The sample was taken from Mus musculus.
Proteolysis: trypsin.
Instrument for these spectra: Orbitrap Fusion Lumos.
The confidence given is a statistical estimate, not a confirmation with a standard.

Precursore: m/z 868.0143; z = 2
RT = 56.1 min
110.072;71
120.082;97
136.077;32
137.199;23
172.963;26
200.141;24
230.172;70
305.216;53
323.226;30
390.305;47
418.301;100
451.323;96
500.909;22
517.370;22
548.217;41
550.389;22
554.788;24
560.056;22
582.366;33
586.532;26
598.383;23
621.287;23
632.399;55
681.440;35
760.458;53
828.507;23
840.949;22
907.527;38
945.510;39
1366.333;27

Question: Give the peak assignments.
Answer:
- 120.082: immonium F
- 305.216: cleaved tag
- 390.305: a1
- 418.301: b1
- 451.323: y1
- 517.370: b2
- 582.366: y2
- 632.399: b3
- 681.440: y3
- 760.458: b4
- 828.507: y4
- 907.527: b5

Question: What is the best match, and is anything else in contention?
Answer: [TMTpro]-LVDQFFVMK[TMTpro] (confidence 99%)